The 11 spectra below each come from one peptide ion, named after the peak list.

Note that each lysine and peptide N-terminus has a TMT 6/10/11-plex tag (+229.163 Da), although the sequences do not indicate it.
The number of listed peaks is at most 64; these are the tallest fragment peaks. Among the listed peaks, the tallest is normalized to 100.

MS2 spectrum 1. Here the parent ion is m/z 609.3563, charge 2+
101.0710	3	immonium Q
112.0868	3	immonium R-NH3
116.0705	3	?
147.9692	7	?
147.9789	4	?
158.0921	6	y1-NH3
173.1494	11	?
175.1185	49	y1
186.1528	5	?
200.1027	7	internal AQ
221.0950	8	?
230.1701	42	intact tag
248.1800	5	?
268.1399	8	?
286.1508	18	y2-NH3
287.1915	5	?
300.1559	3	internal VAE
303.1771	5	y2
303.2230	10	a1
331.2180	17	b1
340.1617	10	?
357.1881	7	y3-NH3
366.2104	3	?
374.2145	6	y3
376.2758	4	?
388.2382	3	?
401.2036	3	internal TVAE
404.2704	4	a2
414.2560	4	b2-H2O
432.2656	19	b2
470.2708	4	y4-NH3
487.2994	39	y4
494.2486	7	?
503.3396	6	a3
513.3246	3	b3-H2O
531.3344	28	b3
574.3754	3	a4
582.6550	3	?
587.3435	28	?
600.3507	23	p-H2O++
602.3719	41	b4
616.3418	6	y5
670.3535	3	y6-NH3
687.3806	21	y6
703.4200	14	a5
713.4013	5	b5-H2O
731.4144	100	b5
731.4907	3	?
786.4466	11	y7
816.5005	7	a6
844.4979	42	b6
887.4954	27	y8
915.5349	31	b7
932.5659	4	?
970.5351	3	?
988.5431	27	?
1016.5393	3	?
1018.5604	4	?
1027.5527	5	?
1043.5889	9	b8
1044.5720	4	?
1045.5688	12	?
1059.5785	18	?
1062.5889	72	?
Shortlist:
1) TTVAELAQR	99%
Mods: only the fixed ones
Calculated monoisotopic mass: 1216.6978 Da
Protein match: Plectin (PLEC, A0A8I3N0L9)
Protein's organism: Canis lupus
Order taken from the database: none

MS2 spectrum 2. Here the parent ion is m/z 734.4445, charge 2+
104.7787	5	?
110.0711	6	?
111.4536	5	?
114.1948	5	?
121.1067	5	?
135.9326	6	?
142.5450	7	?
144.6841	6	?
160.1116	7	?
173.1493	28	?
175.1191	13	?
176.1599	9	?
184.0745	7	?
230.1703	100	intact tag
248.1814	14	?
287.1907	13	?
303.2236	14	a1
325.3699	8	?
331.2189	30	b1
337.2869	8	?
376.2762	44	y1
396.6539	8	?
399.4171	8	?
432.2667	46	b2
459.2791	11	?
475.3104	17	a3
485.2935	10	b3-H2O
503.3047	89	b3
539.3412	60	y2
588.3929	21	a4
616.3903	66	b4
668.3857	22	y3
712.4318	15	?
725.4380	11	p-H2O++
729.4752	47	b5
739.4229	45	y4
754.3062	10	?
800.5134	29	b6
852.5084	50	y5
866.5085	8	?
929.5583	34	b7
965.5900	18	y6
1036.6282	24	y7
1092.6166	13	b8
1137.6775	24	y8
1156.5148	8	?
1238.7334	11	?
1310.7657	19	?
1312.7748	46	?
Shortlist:
1) TTAIIAEYK	99%
Mods: only the fixed ones
Calculated monoisotopic mass: 1466.8750 Da
Protein match: Rab GTPase-activating protein 1-like (RABGAP1L, A0A8C0M311)
Protein's organism: Canis lupus
Order taken from the database: none

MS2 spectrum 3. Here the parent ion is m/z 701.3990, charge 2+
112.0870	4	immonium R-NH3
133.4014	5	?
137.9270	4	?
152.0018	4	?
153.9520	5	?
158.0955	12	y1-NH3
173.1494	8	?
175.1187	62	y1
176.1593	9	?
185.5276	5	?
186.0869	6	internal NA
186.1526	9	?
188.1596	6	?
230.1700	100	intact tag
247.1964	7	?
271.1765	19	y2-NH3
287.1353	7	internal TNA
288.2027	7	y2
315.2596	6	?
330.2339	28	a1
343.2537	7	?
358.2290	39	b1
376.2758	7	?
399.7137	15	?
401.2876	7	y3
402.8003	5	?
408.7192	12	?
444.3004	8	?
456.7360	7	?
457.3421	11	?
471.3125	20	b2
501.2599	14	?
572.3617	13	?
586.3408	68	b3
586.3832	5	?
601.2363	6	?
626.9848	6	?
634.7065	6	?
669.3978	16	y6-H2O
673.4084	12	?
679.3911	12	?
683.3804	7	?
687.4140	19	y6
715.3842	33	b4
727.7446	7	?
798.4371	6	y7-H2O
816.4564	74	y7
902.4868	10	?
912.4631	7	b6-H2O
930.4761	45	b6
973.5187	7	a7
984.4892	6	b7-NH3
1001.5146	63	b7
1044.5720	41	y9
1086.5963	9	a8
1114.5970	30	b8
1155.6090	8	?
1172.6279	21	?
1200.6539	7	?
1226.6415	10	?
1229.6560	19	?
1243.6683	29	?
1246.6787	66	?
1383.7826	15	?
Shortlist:
1) QLDETNALLR	99%
Mods: only the fixed ones
Calculated monoisotopic mass: 1400.7826 Da
Order taken from the database: T5-N6

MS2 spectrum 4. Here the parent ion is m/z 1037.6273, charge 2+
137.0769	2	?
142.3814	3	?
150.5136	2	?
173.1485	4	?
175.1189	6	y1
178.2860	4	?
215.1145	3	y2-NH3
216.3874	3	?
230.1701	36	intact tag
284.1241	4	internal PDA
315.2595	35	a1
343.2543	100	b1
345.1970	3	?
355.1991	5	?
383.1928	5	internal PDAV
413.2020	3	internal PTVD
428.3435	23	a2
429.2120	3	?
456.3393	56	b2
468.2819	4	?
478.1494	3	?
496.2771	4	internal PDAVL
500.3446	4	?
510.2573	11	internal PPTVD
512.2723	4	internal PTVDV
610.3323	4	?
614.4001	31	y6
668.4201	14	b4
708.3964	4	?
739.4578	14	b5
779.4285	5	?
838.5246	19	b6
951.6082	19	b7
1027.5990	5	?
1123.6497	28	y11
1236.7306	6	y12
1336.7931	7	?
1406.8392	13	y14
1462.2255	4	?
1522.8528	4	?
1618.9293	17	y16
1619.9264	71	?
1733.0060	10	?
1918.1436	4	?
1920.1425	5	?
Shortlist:
1) LIPDAVLPPTVDVVALGR	90%
Mods: only the fixed ones
Calculated monoisotopic mass: 2073.2401 Da
Protein match: KIAA1522 (NHSL3, A0A8C0TBS1)
Protein's organism: Canis lupus
Order taken from the database: P3-D4, P8-D12, V13-G17

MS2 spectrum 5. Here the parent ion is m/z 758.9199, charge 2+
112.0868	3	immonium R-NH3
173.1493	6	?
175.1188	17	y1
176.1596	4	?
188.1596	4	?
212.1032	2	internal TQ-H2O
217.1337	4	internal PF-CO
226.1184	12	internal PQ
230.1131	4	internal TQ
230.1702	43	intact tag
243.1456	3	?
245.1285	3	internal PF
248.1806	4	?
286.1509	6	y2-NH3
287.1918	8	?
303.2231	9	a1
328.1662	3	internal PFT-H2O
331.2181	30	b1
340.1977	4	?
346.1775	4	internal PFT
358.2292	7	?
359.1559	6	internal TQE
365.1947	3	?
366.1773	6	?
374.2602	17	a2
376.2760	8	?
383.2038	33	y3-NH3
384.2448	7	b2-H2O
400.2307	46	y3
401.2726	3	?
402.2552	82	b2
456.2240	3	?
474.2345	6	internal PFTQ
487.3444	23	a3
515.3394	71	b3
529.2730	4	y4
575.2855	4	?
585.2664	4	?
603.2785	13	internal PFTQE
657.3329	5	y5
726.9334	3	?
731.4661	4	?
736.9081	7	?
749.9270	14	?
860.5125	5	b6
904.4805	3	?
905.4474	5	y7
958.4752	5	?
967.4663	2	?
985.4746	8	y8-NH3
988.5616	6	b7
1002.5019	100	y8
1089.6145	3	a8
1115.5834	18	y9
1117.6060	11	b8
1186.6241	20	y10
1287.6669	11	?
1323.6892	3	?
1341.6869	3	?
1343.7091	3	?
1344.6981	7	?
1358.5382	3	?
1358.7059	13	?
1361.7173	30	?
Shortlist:
1) TAIPFTQEPQR	99%
Mods: only the fixed ones
Calculated monoisotopic mass: 1515.8248 Da
Protein match: Cytoplasmic FMR1 interacting protein 2 (CYFIP2, A0A8I3MKB3)
Protein's organism: Canis lupus
Order taken from the database: F5-T6, P9-Q10

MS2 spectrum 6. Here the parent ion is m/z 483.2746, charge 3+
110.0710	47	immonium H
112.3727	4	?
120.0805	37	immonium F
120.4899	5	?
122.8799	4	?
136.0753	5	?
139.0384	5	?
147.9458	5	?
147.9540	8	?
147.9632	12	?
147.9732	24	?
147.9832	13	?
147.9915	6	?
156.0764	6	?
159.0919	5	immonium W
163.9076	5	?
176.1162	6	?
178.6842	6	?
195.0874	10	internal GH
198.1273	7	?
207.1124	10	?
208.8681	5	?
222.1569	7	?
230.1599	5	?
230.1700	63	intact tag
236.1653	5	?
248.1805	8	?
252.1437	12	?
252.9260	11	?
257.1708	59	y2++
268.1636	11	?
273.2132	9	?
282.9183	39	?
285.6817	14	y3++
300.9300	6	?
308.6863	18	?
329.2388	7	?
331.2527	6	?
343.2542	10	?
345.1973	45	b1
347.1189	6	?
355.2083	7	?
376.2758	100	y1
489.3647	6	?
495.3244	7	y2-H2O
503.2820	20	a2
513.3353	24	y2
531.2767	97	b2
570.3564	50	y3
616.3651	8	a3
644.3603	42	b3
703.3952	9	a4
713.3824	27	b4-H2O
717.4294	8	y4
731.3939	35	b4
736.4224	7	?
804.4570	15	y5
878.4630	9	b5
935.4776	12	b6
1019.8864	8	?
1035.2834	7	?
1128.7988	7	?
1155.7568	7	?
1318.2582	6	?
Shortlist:
1) DWISFGHK	99%
Mods: only the fixed ones
Calculated monoisotopic mass: 1446.8025 Da
Order taken from the database: none

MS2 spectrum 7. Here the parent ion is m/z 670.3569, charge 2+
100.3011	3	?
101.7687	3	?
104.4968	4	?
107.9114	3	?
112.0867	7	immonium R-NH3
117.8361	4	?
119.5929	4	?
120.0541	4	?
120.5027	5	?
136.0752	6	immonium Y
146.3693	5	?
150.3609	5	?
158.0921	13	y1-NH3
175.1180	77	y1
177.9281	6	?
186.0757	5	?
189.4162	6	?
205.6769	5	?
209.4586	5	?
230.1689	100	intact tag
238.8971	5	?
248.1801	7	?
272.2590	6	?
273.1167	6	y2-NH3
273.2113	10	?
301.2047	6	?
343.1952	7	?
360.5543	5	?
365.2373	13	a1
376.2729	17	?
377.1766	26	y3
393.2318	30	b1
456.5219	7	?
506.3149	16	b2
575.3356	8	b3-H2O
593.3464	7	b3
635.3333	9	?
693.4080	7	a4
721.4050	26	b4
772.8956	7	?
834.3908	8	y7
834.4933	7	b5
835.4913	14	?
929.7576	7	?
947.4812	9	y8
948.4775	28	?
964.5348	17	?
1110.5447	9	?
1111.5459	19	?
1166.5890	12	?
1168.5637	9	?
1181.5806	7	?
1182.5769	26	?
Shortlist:
1) YLSQIESDR	99%
Mods: only the fixed ones
Calculated monoisotopic mass: 1338.6982 Da
Protein match: hexokinase (HK1, A0A8C0PYV8)
Protein's organism: Canis lupus
Order taken from the database: S7-D8

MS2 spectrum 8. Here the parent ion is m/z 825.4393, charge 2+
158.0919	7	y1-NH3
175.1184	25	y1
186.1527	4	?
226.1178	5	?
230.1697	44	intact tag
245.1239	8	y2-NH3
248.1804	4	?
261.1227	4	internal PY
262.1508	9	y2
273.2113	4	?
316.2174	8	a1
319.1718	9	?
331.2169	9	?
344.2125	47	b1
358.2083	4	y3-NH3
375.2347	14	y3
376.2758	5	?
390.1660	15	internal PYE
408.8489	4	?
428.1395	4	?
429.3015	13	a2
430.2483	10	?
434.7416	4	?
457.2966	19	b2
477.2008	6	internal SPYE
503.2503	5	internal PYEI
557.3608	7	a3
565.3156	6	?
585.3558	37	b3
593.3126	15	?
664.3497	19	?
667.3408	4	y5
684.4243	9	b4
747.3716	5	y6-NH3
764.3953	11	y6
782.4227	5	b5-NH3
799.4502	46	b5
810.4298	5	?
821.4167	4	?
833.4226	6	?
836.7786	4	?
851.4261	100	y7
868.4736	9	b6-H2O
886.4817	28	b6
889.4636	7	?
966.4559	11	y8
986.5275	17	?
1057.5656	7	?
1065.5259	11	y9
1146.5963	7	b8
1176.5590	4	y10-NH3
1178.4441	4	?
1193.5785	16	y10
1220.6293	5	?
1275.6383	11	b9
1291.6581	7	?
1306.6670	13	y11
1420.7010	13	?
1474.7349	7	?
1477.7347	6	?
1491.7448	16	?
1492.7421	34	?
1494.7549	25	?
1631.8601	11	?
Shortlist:
1) NIQVDSPYEISR	99%
Mods: only the fixed ones
Calculated monoisotopic mass: 1648.8623 Da
Protein match: Dolichyl-diphosphooligosaccharide--protein glycosyltransferase subunit 1 (RPN1, E2RQ08)
Protein's organism: Canis lupus
Order taken from the database: none

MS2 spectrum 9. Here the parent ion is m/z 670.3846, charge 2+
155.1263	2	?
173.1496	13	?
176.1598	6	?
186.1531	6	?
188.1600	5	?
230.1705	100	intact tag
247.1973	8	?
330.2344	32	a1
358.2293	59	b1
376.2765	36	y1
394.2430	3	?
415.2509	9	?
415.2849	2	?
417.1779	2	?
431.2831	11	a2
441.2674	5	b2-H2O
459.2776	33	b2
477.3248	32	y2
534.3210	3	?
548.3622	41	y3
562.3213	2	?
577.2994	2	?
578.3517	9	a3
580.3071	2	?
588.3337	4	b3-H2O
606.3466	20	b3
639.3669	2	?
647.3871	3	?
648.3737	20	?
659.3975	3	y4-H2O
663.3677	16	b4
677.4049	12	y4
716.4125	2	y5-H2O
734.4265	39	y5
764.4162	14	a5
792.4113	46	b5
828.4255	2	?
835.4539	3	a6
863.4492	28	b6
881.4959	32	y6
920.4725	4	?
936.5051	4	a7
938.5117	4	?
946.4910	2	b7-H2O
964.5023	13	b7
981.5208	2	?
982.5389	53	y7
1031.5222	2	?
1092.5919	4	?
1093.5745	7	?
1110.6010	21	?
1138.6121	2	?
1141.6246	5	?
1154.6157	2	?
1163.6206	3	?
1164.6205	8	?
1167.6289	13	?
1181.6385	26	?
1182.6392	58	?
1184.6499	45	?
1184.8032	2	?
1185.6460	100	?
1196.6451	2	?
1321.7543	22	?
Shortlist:
1) QTFGEATK	99%
Mods: only the fixed ones
Calculated monoisotopic mass: 1338.7549 Da
Order taken from the database: none

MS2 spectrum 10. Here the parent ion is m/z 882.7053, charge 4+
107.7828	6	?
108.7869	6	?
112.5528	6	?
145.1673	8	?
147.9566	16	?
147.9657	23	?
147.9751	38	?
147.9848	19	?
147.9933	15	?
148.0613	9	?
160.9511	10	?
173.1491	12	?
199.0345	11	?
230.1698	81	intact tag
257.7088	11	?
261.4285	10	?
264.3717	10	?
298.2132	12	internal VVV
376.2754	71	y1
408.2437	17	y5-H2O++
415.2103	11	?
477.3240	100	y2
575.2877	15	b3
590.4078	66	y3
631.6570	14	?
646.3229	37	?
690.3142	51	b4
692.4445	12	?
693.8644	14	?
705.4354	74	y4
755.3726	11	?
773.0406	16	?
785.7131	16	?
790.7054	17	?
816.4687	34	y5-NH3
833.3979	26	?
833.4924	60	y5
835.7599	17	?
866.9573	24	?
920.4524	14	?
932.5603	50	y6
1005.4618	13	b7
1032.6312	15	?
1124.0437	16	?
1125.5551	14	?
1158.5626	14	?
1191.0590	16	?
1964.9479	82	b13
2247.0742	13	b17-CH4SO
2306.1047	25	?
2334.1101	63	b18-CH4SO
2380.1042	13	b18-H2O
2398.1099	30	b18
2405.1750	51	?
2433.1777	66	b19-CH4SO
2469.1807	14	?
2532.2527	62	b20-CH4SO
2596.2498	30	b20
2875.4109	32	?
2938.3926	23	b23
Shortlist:
1) ESEDVSERDSEKDM[Oxidation]AAGSVVVQDITK	90%
Mods: oxidation on M14
Calculated monoisotopic mass: 3526.7917 Da
Order taken from the database: E1-E3, V5-E7, R8-D13, M14-S18

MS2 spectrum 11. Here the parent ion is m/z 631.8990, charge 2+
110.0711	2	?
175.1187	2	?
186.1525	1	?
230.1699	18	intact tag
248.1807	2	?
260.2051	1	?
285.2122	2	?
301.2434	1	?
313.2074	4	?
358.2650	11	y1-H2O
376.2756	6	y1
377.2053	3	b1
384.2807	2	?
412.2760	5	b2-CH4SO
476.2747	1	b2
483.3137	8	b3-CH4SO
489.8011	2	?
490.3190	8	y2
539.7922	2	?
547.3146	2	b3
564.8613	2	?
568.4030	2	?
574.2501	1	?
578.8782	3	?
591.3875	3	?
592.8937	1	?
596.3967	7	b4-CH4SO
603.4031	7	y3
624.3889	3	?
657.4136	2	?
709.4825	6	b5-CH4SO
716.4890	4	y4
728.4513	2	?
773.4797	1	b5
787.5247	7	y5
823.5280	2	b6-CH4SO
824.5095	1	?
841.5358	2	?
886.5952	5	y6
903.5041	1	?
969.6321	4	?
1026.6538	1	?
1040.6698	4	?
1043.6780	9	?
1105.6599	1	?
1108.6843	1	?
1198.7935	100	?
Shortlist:
1) M[Oxidation]VALLNK	99%
Mods: oxidation on M1
Calculated monoisotopic mass: 1261.7834 Da
Order taken from the database: none

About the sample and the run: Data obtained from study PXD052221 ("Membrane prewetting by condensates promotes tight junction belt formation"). Organism(s): Canis lupus familiaris. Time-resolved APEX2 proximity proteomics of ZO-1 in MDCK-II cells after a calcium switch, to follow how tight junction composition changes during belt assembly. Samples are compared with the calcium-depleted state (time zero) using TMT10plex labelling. The proteins underwent trypsin digestion. Source instrument: Orbitrap Fusion Lumos.